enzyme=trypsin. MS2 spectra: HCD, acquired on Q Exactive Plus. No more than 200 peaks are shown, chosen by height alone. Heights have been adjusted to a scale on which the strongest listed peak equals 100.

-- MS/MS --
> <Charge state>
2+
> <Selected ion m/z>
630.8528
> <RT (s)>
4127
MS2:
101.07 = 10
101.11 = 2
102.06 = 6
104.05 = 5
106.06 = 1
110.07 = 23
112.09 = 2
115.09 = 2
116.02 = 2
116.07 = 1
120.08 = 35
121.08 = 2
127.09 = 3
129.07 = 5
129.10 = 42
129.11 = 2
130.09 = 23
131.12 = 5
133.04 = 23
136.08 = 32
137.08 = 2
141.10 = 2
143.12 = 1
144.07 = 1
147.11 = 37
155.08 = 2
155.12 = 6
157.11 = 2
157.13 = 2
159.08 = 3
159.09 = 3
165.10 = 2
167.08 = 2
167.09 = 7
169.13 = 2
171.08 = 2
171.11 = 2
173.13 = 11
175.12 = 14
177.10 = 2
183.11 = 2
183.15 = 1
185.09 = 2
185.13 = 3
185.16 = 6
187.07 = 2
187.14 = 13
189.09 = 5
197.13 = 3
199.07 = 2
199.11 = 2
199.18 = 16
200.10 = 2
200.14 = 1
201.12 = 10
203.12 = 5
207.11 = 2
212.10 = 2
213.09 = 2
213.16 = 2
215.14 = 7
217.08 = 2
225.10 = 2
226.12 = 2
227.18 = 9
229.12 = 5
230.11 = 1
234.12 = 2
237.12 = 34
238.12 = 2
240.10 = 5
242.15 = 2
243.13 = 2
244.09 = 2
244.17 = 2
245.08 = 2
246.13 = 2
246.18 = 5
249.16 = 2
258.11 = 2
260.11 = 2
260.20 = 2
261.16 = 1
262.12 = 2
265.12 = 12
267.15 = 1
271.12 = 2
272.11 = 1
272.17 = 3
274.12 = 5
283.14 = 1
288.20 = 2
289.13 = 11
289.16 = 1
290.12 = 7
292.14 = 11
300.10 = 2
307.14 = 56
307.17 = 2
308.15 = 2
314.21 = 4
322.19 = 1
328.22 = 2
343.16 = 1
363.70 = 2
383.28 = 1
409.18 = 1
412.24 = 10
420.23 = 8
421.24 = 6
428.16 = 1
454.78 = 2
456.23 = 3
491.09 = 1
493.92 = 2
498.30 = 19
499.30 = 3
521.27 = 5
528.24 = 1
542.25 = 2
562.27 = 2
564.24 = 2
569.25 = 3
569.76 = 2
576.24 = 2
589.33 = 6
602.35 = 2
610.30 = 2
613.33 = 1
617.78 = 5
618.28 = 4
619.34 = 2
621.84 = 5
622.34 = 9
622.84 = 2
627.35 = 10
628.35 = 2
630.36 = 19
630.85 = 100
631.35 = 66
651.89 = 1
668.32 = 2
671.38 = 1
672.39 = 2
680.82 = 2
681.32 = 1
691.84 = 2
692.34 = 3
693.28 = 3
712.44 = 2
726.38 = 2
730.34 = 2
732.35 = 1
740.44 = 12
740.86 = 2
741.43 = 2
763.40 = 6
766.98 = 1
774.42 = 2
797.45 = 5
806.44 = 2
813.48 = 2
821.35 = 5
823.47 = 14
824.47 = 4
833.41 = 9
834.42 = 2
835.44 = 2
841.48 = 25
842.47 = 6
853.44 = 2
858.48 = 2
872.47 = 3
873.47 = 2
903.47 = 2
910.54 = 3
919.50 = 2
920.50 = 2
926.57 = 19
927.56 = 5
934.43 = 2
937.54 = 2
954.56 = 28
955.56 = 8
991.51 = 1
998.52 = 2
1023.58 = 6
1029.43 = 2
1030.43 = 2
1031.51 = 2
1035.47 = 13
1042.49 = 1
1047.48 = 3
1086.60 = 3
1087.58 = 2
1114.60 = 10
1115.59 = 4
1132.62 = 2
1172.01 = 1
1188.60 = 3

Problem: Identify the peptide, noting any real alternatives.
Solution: RILDELTLC(+57.02)K, 0.99

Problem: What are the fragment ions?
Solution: {"147.11": "y1", "307.14": "y2", "420.23": "y3", "521.27": "y4", "763.40": "y6", "991.51": "y8", "383.28": "b3", "498.30": "b4", "627.35": "b5", "740.44": "b6", "841.48": "b7", "421.24": "b7^2", "954.56": "b8", "1114.60": "b9", "129.10": "y1-H2O", "130.09": "y1-NH3", "289.13": "y2-H2O", "290.12": "y2-NH3", "1086.60": "y9-H2O", "1087.58": "y9-NH3", "823.47": "b7-H2O", "412.24": "b7-H2O^2", "937.54": "b8-NH3", "129.11": "a1", "712.44": "a6", "813.48": "a7", "926.57": "a8", "621.84": "p-H2O^2", "622.34": "p-NH3^2", "630.85": "p^2", "328.22": "int(LTL)", "101.11": "immonium K", "102.06": "immonium E", "112.09": "immonium R-NH3", "133.04": "immonium C(cam)", "308.15": "y2+i", "499.30": "b4+i", "628.35": "b5+i", "631.35": "p^2+i", "824.47": "b7-H2O+i", "927.56": "a8+i", "1115.59": "b9+i"}